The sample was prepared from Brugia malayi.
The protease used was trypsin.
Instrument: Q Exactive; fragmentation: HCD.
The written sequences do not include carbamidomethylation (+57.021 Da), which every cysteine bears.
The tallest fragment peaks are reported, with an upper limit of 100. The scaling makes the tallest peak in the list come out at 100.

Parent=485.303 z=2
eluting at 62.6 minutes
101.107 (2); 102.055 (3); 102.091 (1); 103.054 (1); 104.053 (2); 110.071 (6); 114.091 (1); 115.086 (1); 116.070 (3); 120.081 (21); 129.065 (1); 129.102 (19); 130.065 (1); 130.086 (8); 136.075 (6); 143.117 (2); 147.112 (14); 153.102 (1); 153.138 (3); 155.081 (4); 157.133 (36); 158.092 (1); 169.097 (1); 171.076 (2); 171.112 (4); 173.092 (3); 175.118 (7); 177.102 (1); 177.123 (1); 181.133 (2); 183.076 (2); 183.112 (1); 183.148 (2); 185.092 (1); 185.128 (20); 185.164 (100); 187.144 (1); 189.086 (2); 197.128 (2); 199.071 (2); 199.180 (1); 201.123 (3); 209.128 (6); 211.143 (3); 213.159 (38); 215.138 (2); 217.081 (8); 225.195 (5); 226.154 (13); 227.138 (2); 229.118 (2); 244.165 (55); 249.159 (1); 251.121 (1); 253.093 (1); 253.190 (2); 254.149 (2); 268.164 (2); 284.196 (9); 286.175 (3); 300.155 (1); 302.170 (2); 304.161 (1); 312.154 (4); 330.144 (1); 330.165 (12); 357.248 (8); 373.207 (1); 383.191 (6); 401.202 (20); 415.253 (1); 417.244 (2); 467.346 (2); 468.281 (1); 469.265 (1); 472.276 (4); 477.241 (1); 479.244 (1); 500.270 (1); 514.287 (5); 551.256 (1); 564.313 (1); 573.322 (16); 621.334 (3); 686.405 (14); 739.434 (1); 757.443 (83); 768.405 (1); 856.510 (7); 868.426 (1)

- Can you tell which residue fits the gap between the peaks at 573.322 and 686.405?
  It works out to 113.083, which fits leucine or isoleucine (L/I) (residue mass 113.084).

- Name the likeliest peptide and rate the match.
  LVAITDLPK
Assignment confidence: 0.99

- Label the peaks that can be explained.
  185.164 (a2+); 757.443 (y7+); 244.165 (y2+); 213.159 (b2+); 157.133 (internal-AI-CO); 185.128 (internal-AI); 401.202 (internal-AITD); 129.102 (y1-H2O+); 573.322 (y5+); 147.112 (y1+); 686.405 (y6+); 226.154 (y2-H2O+); 330.165 (internal-ITD); 284.196 (b3+); 357.248 (y3+); 217.081 (internal-TD); 130.086 (y1-NH3+); 856.510 (y8+); 312.154 (internal-ITD-H2O); 171.112 (internal-VA); 472.276 (y4+); 201.123 (internal-DL-CO); 286.175 (internal-AIT); 211.143 (internal-LP); 197.128 (internal-IT-H2O); 143.117 (internal-VA-CO); 227.138 (y2-NH3+); 215.138 (internal-IT); 183.148 (internal-LP-CO); 268.164 (internal-AIT-H2O); 189.086 (internal-TD-CO); 229.118 (internal-DL); 101.107 (immonium K); 199.071 (internal-TD-H2O); 739.434 (y7-H2O+); 187.144 (internal-IT-CO)

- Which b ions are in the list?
  b2 and b3.